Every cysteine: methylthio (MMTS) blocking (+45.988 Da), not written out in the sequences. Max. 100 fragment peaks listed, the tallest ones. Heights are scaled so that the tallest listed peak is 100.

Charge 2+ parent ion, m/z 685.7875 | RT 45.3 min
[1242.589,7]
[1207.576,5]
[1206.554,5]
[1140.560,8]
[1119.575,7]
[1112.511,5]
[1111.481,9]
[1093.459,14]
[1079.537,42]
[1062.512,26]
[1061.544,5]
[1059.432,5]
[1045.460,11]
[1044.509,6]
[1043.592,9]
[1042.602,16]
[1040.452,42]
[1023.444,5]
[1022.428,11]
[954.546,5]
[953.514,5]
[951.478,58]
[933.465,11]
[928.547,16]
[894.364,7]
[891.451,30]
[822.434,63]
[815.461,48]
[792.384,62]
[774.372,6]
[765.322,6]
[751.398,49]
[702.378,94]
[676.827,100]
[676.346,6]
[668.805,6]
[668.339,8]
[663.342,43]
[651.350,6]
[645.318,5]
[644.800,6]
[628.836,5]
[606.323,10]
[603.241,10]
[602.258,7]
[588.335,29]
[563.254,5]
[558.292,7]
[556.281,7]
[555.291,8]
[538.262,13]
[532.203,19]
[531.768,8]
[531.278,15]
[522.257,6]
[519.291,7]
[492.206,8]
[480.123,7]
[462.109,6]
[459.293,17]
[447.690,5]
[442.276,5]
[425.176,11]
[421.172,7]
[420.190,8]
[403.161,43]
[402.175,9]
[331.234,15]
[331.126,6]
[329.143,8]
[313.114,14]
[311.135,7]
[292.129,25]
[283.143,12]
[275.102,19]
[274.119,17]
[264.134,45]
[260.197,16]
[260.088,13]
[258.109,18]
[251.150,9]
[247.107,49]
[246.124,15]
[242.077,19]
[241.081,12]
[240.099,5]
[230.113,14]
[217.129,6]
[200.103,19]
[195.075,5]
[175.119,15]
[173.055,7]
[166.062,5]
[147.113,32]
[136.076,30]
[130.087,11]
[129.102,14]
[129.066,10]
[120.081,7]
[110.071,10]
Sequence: DGSACVEGSGSSLR
Probability correct: 0.99
Elemental formula: C51H87N17O23S2 | Monoisotopic mass: 1369.5602 Da | Precursor mass error: +0.2 ppm | Backbone bonds with an ion: 9 of 13 | Species: Rattus norvegicus | Stretches of unproven order: D1-G2, G10-L13
Identified fragments: b2 at 173.055 | y1 at 175.119 | b3-H2O at 242.077 | b3 at 260.088 | b4-H2O at 313.114 | b4 at 331.126 | b5-H2O at 462.109 | b5 at 480.123 | y5 at 519.291 | y6 at 606.323 | y7 at 663.342 | y8-H2O at 774.372 | y8 at 792.384 | y9 at 891.451 | y10-H2O at 1022.428 | y10 at 1040.452 | y11-H2O at 1093.459 | y11 at 1111.481
Further peaks fit a co-eluting peptide: QYQEAYEQALK/2 at m/z 685.83, with y1 at 147.113 | y2 at 260.197 | b2 at 292.129 | y3 at 331.234 | b3 at 420.190 | y4 at 459.293 | y5 at 588.335 | y6 at 751.398 | y7 at 822.434 | y8 at 951.478 | y9 at 1079.537

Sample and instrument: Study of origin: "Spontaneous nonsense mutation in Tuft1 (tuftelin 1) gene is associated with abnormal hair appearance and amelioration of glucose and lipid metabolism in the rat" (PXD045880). Organism(s): Rattus norvegicus. Sample details: strain: BXH6 recombinant inbred; material: liver; genotype: Tuft1 nonsense mutant. Proteins were cut into peptides with trypsin. The spectra come from Orbitrap Exploris 480, and fragmentation was by HCD.